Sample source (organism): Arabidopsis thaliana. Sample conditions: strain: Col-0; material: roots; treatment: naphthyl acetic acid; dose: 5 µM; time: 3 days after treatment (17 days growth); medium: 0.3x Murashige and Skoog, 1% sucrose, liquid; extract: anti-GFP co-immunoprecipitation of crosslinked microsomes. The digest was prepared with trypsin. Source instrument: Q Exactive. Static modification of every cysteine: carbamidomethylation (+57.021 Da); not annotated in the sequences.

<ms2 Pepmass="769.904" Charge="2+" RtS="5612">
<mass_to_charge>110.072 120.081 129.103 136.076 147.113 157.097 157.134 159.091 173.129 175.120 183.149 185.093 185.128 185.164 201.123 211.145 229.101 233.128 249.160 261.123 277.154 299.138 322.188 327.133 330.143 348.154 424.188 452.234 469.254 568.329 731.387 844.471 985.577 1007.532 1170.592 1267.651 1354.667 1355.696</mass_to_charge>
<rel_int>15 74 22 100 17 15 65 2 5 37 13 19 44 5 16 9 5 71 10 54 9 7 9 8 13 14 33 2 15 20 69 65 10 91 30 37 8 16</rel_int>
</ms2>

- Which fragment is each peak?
  immonium F (120.08) | immonium Y (136.08) | internal SP-CO (157.10) | a2 (157.13) | internal LS-CO (173.13) | y1 (175.12) | internal SP (185.09) | b2 (185.13) | internal LS (201.12) | internal PY-CO (233.13) | internal YI-CO (249.16) | internal PY (261.12) | internal YI (277.15) | internal YY-CO (299.14) | y2 (322.19) | internal YY (327.13) | internal SPY-H2O (330.14) | internal SPY (348.15) | internal PYY (424.19) | y3-NH3 (452.23) | y3 (469.25) | y4 (568.33) | y5 (731.39) | y6 (844.47) | y7 (1007.53) | y8 (1170.59) | y9 (1267.65) | y10 (1354.67)

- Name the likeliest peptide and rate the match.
  ALSPYYIYVFFR (almost certain)

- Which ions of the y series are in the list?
  y1, y2, y3, y4, y5, y6, y7, y8, y9 and y10.